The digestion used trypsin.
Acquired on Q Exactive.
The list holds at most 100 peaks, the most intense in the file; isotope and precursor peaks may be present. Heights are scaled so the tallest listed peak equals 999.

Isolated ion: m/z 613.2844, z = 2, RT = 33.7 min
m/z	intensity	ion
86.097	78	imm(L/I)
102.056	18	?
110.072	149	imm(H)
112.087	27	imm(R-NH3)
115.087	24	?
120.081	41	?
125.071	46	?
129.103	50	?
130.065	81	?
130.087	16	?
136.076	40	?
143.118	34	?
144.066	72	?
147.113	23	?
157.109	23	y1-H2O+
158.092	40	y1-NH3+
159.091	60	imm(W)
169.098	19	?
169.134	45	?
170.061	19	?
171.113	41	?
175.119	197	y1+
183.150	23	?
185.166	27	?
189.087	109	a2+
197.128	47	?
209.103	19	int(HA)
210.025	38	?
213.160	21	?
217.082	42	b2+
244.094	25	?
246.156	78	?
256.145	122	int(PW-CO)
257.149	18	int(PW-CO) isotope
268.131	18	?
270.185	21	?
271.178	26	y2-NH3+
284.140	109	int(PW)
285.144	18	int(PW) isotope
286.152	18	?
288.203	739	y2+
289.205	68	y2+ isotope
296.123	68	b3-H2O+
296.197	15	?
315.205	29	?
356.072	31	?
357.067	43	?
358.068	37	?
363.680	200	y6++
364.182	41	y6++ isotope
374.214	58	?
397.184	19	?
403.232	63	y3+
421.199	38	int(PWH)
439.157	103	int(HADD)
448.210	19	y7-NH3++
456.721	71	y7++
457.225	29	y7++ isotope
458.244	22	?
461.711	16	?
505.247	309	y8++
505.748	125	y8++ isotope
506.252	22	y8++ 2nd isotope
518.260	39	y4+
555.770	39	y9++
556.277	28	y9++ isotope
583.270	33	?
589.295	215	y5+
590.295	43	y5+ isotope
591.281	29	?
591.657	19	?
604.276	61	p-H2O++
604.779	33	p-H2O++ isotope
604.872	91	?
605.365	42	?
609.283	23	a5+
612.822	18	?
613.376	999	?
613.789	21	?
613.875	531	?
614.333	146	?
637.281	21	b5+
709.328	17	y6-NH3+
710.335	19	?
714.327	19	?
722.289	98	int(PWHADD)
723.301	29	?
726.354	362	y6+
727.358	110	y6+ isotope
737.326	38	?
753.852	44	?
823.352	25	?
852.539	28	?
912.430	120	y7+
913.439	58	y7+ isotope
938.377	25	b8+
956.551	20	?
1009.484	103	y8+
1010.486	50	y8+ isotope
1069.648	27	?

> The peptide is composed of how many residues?
A total of 10 residues.

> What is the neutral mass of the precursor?
Using (m/z − 1.00728) × 2, the mass is 1224.554 Da.

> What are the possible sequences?
DTPWHADDLR [0.99]

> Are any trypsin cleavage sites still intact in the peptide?
There are none.